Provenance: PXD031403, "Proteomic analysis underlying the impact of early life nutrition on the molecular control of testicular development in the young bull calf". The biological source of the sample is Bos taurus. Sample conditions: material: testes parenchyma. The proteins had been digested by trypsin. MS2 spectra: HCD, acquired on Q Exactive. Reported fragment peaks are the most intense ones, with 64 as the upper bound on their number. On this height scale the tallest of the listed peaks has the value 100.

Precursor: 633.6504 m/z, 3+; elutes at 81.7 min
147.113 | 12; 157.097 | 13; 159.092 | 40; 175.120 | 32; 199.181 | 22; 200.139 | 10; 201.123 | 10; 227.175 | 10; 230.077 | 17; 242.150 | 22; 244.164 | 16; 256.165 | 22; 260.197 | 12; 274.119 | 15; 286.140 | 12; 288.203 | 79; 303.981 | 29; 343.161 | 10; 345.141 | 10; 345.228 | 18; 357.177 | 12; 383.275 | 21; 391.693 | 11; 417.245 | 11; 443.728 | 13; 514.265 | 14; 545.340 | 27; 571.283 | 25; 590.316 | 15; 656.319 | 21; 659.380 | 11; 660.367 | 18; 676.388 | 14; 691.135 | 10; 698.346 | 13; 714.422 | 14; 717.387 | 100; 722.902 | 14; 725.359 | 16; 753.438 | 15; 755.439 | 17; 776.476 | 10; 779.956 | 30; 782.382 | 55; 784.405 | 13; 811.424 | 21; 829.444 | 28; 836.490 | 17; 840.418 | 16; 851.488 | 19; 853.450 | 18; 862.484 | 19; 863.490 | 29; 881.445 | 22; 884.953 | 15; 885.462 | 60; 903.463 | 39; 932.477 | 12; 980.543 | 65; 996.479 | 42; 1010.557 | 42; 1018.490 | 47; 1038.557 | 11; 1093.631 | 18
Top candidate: DRELGPGGVDWGDSLGLR
Probability: 0.99
Other possibilities: none close
Molecular formula: C81H127N25O28 | Precursor error: +0.6 ppm | Matched intensity: 50% | Bond coverage: 12 of 17 | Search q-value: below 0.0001 | From protein: Tankyrase 1 binding protein 1 (TNKS1BP1, A0A3Q1N4H7) | Taxon: Bos taurus | Precursor neutral mass: 1897.929 Da | Stretches of unproven order: D1-L4, P6-G7, S14-L15
What each peak is: 157.097 int. GV | 159.092 W immonium | 175.120 y1 | 201.123 int. SL | 286.140 b5(2+) | 288.203 y2 | 345.228 y3 | 391.693 b8(2+) | 443.728 y8-NH3(2+) | 514.265 b4 | 545.340 y5 | 571.283 b5 | 656.319 y13-NH3(2+) | 660.367 y6 | 717.387 y7 | 725.359 b7 | 782.382 b8 | 853.450 a9 | 881.445 b9 | 885.462 y8-H2O | 903.463 y8 | 996.479 b10 | 1018.490 y9